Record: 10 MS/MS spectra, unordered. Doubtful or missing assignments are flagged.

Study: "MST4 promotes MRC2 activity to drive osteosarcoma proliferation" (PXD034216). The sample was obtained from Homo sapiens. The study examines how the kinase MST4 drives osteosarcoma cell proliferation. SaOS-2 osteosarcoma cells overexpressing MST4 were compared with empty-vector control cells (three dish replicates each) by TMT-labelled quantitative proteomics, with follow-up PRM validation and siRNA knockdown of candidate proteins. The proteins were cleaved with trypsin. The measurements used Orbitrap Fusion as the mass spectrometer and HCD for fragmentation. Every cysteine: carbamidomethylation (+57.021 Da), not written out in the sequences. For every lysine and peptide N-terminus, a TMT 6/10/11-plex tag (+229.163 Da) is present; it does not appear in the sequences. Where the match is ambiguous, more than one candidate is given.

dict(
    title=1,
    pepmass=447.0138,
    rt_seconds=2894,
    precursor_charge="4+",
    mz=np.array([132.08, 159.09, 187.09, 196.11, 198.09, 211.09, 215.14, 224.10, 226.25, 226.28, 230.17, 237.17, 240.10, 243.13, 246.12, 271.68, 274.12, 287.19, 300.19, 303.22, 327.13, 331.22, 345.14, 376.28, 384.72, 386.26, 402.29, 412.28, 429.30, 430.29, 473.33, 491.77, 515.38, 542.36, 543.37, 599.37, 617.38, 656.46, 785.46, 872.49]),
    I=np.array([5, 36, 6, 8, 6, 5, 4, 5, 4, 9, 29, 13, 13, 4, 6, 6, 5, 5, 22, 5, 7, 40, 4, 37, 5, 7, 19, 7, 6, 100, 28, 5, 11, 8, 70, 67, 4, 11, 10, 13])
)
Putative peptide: TVIIEQSWGS[Dehydrated]PK
Certainty: good
Fragment matches:
- b2, 430.29
- b3, 543.37
- y4, 599.37
- b1, 331.22
- y1, 376.28
- imm W, 159.09
- whole tag, 230.17
- y2, 473.33
- y4++, 300.19
- a2, 402.29
- y6, 872.49
- y2++, 237.17
- a3, 515.38
- b4, 656.46
- y3, 542.36
- b2-H2O, 412.28
- internal EQS-H2O, 327.13
- y3++, 271.68
- internal SW-CO, 246.12
- y7-H2O++, 491.77
- internal GS[Dehydrated]P, 224.10
- y5-NH3++, 384.72
- internal SW, 274.12
- a1, 303.22
- internal IE-CO, 215.14
- internal IE, 243.13
- internal EQS, 345.14

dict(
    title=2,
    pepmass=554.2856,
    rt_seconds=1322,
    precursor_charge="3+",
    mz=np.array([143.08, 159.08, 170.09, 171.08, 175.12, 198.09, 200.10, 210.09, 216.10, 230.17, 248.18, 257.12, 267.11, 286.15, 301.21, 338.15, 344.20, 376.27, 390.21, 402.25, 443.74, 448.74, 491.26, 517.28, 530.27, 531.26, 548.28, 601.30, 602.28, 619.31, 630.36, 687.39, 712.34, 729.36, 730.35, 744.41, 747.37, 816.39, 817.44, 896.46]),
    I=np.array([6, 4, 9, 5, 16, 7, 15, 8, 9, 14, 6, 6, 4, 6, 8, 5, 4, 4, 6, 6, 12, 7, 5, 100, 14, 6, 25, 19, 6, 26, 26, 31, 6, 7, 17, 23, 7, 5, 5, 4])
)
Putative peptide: ATDLGGTS[Dehydrated]QAGTSQR
Certainty: fair
Also possible: ATDLGGT[Dehydrated]SQAGTSQR (speculative)
Fragment matches, taking the likeliest candidate:
- b3, 517.28
- b5, 687.39
- b4, 630.36
- y6, 619.31
- y5, 548.28
- b6, 744.41
- y6-H2O, 601.30
- y7-NH3, 730.35
- y1, 175.12
- internal QA, 200.10
- whole tag, 230.17
- y5-H2O, 530.27
- internal S[Dehydrated]Q-CO, 170.09
- internal SQ, 216.10
- b1, 301.21
- y7, 747.37
- internal S[Dehydrated]Q, 198.09
- y7-H2O, 729.36
- y3, 390.21
- b2, 402.25
- y2-NH3, 286.15
- internal TS[Dehydrated]-CO, 143.08
- internal QAG, 257.12
- internal TS[Dehydrated], 171.08
- y8, 816.39
- y4, 491.26
- internal GT, 159.08
- b8-H2O, 896.46

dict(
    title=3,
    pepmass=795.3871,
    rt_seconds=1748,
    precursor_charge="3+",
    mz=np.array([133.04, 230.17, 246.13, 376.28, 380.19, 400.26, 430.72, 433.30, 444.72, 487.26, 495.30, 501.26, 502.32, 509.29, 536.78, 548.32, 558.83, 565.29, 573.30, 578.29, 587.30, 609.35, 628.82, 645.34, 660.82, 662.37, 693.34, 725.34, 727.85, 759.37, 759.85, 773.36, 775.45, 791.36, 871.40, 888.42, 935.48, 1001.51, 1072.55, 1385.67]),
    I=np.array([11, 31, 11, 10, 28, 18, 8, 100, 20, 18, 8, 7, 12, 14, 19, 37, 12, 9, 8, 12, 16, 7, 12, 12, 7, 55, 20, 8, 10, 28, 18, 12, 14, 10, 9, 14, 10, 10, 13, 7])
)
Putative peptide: EREDEIATM[Oxidation]ECINN[Deamidated]GK
Certainty: firm
Fragment matches:
- y2, 433.30
- y4, 662.37
- y3, 548.32
- whole tag, 230.17
- b4++, 380.19
- b5++, 444.72
- b7++, 536.78
- b8++, 587.30
- y5, 775.45
- b5, 888.42
- b7, 1072.55
- b8-H2O++, 578.29
- y4-NH3, 645.34
- imm C(cam), 133.04
- y1, 376.28
- b6, 1001.51
- y6, 935.48
- b5-NH3, 871.40
- b10++, 725.34
- b9++, 660.82
- b10-CH4SO, 1385.67
- b6++, 501.26

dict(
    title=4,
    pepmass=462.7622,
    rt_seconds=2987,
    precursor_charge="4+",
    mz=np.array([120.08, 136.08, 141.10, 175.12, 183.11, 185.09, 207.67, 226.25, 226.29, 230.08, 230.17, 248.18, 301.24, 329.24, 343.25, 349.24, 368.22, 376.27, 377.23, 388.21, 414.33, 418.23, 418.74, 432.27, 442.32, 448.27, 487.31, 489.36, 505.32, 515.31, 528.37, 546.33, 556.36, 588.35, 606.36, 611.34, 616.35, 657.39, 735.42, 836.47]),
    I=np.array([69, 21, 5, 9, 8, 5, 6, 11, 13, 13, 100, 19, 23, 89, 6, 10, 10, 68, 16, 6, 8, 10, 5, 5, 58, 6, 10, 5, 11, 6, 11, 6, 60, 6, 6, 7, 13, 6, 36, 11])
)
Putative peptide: none found

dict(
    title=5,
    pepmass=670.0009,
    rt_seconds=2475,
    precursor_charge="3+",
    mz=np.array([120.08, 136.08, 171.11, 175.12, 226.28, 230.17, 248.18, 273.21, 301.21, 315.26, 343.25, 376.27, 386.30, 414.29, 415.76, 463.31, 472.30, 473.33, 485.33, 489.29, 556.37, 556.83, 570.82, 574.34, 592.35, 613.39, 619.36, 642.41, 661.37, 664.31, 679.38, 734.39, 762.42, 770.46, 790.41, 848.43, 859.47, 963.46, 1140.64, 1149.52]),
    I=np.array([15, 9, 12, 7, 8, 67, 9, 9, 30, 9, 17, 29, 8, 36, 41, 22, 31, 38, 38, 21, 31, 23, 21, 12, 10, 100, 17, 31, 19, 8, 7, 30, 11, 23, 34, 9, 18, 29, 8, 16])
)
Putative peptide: not identified

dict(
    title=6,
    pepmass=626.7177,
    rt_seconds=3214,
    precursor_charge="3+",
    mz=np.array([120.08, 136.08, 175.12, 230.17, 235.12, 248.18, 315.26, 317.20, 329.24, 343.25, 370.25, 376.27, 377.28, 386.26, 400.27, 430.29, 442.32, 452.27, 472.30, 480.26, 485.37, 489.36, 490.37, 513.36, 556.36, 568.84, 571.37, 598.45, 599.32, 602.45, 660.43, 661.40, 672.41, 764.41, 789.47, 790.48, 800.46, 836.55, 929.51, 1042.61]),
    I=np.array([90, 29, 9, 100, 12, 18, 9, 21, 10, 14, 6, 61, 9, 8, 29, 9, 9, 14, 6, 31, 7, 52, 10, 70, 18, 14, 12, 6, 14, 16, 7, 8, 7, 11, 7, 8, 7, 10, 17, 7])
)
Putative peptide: ELVTQQ[Deamidated]LPHLLK
Certainty: good
Also possible: ELVTQ[Deamidated]QLPHLLK (speculative)
Fragment matches, taking the likeliest candidate:
- whole tag, 230.17
- y1, 376.27
- y2, 489.36
- b6, 929.51
- y3, 602.45
- b3, 571.37
- y5, 836.55
- b4, 672.41
- b5, 800.46
- b7, 1042.61
- y4++, 370.25
- b2, 472.30

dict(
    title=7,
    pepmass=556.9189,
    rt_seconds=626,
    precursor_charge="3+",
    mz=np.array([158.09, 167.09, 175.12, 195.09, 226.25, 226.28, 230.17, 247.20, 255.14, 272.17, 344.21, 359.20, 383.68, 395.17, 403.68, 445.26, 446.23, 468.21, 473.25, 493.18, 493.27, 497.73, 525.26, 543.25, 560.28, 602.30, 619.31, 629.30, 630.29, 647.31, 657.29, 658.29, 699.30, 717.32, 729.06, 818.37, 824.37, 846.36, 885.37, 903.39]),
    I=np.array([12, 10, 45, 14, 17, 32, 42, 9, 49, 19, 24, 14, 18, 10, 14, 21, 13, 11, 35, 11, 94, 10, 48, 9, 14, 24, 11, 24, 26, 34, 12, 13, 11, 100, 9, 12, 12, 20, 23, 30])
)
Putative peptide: NEEDEGHS[Dehydrated]NSSPR
Certainty: fair
Fragment matches:
- b4, 717.32
- y2-NH3, 255.14
- y1, 175.12
- whole tag, 230.17
- b2, 473.25
- b6, 903.39
- b3, 602.30
- b1, 344.21
- y6, 629.30
- b6-H2O, 885.37
- a2, 445.26
- b5, 846.36
- y2, 272.17
- y7++, 383.68
- y3, 359.20
- internal GH, 195.09
- y5, 560.28
- y8-NH3++, 403.68
- y4, 446.23
- a5, 818.37
- y1-NH3, 158.09
- y9-NH3++, 468.21
- b11++, 699.30
- internal GH-CO, 167.09
- y5-NH3, 543.25

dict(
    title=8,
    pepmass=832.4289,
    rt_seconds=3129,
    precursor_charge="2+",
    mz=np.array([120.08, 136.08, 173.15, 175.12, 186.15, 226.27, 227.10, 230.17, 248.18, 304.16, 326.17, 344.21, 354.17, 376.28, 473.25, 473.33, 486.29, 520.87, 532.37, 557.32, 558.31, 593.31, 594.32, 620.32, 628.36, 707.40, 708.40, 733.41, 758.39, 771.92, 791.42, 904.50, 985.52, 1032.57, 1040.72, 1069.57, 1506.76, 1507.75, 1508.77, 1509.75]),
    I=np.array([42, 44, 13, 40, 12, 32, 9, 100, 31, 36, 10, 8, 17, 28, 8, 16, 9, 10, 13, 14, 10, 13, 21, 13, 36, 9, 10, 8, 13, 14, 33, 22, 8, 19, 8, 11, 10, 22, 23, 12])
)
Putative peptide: NVDEAINFIN[Deamidated]ER
Certainty: firm
Fragment matches:
- whole tag, 230.17
- imm F, 120.08
- y1, 175.12
- y2, 304.16
- b5, 758.39
- b3, 558.31
- b1, 344.21
- b7, 985.52

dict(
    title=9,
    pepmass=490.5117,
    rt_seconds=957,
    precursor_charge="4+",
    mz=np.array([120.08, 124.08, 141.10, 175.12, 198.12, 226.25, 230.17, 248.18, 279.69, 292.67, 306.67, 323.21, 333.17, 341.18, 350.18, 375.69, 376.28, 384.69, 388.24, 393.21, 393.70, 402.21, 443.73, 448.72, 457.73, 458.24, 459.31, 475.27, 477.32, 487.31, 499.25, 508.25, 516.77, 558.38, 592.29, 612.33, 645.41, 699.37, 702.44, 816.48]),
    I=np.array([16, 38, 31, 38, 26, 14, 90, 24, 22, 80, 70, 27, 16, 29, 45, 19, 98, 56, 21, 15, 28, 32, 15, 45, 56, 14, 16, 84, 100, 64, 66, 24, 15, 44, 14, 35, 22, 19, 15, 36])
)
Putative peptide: ASSHSSQTQGGGSVT[Dehydrated]K
Certainty: tentative
Also possible: ASSHSSQTQGGGS[Dehydrated]VTK (speculative)
Fragment matches, taking the likeliest candidate:
- y1, 376.28
- whole tag, 230.17
- b3, 475.27
- b4++, 306.67
- b8-H2O++, 499.25
- b7++, 457.73
- b6-H2O++, 384.69
- b5++, 350.18
- b7-H2O++, 448.72
- y3, 558.38
- y7, 816.48
- b4, 612.33
- b5-H2O++, 341.18
- b6++, 393.70
- y4++, 323.21
- b8++, 508.25
- y4, 645.41
- y3++, 279.69
- b2, 388.24
- b5, 699.37
- y2, 459.31
- y5, 702.44
- b10-NH3++, 592.29

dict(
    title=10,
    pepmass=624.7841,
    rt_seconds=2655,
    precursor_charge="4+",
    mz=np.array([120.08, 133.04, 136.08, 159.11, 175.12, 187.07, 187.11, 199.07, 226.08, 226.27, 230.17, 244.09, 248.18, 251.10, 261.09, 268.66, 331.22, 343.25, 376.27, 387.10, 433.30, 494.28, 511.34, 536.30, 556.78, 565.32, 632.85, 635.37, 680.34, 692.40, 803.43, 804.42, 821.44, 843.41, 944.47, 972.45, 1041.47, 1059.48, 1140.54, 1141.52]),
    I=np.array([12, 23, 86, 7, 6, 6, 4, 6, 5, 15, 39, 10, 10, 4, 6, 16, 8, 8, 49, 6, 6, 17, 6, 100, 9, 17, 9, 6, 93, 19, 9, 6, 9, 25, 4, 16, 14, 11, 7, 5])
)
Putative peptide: TYADYESVN[Ammonia-loss]ECMEGVCK
Certainty: fair
Fragment matches:
- y2, 536.30
- b4, 680.34
- imm Y, 136.08
- y1, 376.27
- whole tag, 230.17
- b5, 843.41
- imm C(cam), 133.04
- y4, 692.40
- b2, 494.28
- b3, 565.32
- b6, 972.45
- y2++, 268.66
- b7-H2O, 1041.47
- b7, 1059.48
- y5-H2O, 803.43
- y5, 821.44
- b1, 331.22
- internal SV-CO, 159.11
- b8-H2O, 1140.54
- internal ME, 261.09
- y3, 635.37
- internal N[Ammonia-loss]EC, 387.10
- internal AD, 187.07
- y5-NH3, 804.42
- internal SV, 187.11